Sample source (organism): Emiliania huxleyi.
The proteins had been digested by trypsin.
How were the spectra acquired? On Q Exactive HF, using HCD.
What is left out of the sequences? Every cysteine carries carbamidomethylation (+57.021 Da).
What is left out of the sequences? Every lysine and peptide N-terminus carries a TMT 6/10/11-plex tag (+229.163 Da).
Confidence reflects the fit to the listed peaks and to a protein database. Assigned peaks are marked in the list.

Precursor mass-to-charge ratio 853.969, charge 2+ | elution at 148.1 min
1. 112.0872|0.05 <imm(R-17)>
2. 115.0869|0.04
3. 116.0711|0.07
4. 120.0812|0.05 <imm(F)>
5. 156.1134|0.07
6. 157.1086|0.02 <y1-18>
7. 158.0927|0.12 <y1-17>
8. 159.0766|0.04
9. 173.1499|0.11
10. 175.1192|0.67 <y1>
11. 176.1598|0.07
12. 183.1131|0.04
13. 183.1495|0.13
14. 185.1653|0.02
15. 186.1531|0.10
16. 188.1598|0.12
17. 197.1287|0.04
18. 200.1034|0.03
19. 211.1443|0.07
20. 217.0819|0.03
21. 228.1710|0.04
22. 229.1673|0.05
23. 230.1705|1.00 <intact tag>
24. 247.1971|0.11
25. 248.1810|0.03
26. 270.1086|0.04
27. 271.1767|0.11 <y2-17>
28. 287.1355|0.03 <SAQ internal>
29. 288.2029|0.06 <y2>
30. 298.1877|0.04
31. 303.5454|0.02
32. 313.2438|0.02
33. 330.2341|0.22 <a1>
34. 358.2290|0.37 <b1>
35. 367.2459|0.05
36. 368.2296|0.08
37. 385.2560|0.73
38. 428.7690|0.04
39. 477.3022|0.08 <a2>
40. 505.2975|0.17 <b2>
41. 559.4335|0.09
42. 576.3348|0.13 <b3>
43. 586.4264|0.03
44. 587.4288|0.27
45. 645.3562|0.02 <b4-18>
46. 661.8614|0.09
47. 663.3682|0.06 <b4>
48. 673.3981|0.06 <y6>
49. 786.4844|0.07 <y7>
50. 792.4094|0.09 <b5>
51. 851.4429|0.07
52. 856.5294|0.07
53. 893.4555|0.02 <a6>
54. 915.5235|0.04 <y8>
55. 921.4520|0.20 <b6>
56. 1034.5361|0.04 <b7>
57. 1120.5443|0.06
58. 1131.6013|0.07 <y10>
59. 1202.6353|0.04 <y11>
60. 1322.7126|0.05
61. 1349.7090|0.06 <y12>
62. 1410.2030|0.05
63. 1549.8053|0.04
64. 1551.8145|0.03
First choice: QFASEEISAQVLR
Match probability: 0.99
Modifications: only the fixed ones
Monoisotopic mass: 1705.9202 Da
Source protein: Chaperone protein dnaK (dnaK, Q4G366)
Position in protein: 108-120
Order not fixed by the main ion series: S8-V11